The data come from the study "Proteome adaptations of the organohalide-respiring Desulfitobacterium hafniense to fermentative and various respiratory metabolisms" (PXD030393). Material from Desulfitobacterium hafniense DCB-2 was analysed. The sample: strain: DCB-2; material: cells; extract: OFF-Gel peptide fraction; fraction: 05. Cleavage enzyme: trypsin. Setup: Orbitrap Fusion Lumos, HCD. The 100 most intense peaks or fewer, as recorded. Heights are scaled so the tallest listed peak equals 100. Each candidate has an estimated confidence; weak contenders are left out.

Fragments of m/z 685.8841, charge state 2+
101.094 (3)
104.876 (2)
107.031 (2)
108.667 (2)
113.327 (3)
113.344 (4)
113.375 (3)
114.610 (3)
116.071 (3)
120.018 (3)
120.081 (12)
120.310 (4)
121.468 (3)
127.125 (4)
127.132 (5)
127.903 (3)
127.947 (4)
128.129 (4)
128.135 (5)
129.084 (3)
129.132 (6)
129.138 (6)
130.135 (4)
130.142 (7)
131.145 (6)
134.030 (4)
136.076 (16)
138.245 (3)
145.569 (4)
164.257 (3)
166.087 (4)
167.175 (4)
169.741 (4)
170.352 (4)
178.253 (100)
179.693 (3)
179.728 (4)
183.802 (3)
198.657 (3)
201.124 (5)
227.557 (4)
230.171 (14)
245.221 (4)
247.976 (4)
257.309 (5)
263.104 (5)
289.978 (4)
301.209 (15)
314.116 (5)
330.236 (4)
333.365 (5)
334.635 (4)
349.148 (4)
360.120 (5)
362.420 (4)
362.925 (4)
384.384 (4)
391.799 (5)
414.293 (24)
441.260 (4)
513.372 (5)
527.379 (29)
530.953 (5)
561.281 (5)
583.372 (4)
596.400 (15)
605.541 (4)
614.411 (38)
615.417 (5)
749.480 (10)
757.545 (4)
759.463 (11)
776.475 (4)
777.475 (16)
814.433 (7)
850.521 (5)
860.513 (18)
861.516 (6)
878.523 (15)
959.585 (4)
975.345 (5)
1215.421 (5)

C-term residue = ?
F, that is, phenylalanine.

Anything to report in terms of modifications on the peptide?
Yes, this peptide has a TMT 6/10/11-plex tag on the N-terminus.

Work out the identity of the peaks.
{"166.087": "y1 +F", "301.209": "b1 +[TMT6plex]-A", "414.293": "b2 +L", "527.379": "b3 +L", "614.411": "b4 +S", "777.475": "b5 +Y", "878.523": "b6 +T", "263.104": "y2-NH3", "596.400": "b4-H2O", "759.463": "b5-H2O", "860.513": "b6-H2O", "959.585": "b7-H2O", "749.480": "a5", "201.124": "internal LS", "120.081": "imm F", "136.076": "imm Y", "230.171": "intact tag", "127.125": "reporter ion", "127.132": "reporter ion", "128.129": "reporter ion", "128.135": "reporter ion", "129.132": "reporter ion", "129.138": "reporter ion", "130.135": "reporter ion", "130.142": "reporter ion", "131.145": "reporter ion", "615.417": "b4+i", "861.516": "b6-H2O+i"}

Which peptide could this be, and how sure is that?
  [TMT6plex]-ALLSYTVNNF (firm, 99%)

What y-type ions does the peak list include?
y1.